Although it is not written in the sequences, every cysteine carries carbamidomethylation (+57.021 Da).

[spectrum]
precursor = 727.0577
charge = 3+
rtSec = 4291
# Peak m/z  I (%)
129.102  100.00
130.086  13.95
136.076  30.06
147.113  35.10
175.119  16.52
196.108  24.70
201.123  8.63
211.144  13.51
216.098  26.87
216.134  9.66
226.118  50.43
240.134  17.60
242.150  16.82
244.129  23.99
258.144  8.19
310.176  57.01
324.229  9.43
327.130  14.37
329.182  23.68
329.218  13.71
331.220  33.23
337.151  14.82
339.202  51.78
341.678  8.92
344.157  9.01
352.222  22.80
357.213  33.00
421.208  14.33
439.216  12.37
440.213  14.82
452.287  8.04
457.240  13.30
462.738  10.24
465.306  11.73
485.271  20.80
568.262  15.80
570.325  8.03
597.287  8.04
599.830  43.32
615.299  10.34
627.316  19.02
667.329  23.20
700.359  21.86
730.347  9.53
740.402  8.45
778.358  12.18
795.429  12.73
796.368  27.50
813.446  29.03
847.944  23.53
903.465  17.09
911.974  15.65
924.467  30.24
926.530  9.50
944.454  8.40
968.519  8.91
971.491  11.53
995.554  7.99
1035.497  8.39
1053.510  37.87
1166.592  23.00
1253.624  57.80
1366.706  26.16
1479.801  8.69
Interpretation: N[+0.9840]KLQSQLLSIEKEVEEYK
How sure: 0.99
Modified residues: deamidation on N1
Formula: C96H159N23O34
Monoisotopic mass: 2178.1420 Da
Share of listed intensity explained: 79%
Species: Homo sapiens
Order not shown by the fragments: N1-K2, S5-Q6
Fragment matches:
y1-H2O 129.102
y1-NH3 130.086
Y immonium 136.076
y1 147.113
LS internal 201.123
QS internal 216.098
a2 216.134
b2-H2O 226.118
EK-H2O internal 240.134
LQ internal 242.150
b2 244.129
EK internal 258.144
y2 310.176
LQS internal 329.182
a3 329.218
b3-H2O 339.202
b6-H2O²⁺ 341.678
QSQ internal 344.157
b3 357.213
y3-H2O 421.208
y3 439.216
LQSQ internal 457.240
y7²⁺ 462.738
b4 485.271
y4 568.262
y10²⁺ 627.316
y5 667.329
b6 700.359
y12²⁺ 740.402
y6-H2O 778.358
b7-H2O 795.429
y6 796.368
b7 813.446
y14²⁺ 847.944
y15-NH3²⁺ 903.465
y15²⁺ 911.974
y7 924.467
b8 926.530
y16²⁺ 968.519
b9-H2O 995.554
y8-H2O 1035.497
y8 1053.510
y9 1166.592
y10 1253.624
y11 1366.706
y12 1479.801

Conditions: The sample was taken from Homo sapiens. Sample details: clinical group: histologically normal; time: adult; material: natural killer cells; extract: basic reversed-phase peptide fractionation; method: basic reversed-phase fractionation, LTQ Orbitrap Elite; fraction: 10. Peptides were produced with trypsin as the protease. Note that fragmentation was by HCD.